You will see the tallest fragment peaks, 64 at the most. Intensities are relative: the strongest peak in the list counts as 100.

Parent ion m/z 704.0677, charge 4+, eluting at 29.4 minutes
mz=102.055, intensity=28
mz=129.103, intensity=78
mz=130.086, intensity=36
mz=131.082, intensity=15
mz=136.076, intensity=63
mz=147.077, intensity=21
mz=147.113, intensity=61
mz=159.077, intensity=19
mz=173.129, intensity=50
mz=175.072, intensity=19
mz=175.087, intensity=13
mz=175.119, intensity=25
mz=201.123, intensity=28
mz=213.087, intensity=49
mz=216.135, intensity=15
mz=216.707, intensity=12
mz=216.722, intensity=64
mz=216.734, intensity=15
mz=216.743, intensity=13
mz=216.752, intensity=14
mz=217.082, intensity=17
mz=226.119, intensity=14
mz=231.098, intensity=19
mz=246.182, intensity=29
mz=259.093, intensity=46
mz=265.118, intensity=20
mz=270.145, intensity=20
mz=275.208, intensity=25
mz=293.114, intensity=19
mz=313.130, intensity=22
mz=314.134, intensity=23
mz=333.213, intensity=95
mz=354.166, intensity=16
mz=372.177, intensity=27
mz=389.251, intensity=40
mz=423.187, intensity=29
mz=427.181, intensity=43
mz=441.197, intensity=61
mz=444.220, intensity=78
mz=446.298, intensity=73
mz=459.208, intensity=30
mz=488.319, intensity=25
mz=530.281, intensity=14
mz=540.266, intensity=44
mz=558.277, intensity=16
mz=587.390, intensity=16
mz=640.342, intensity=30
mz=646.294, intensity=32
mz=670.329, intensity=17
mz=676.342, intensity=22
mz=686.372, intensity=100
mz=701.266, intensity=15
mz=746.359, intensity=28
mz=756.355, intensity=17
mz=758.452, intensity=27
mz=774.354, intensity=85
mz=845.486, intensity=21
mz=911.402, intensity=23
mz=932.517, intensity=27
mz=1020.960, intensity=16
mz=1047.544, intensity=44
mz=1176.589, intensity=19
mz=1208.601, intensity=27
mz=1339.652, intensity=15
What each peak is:
y1+ +K: 147.113
y2+ +K: 275.208
y3+ +N: 389.251
y4+ +V: 488.319
y5+ +V: 587.390
y7+ +GN: 758.452
y8+ +S: 845.486
y9+ +S: 932.517
y10+ +D: 1047.544
y11+ +E: 1176.589
y12+ +Y: 1339.652
y12++: 670.329
b2+ +AS: 159.077
b4+ +ER: 444.220
b5+ +W(+15.99): 646.294
b6+ +Q: 774.354
y1-H2O+: 129.103
y1-NH3+: 130.086
a2+: 131.082
a6+: 746.359
int(PDT): 314.134
int(PDTEEE): 701.266
E immonium: 102.055
Y immonium: 136.076
Call: ASERW(+15.99)QPDTEEEYEDSSGNVVNKK (90%)
Matched intensity: 41%; Backbone bonds with an ion: 15 of 23; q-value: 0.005; Protein: Splicing factor 3A subunit 3 (SF3A3, Q12874); Location: 467-490; Species: Homo sapiens; Observed mass: 2812.242 Da

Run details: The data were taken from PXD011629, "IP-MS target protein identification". Recorded for this sample: material: SDS-PAGE gel band of immunoprecipitate; treatment: immunoprecipitation with monoclonal antibody; extract: antibody pull-down, in-gel digest. Digested with trypsin. The fragmentation method was HCD.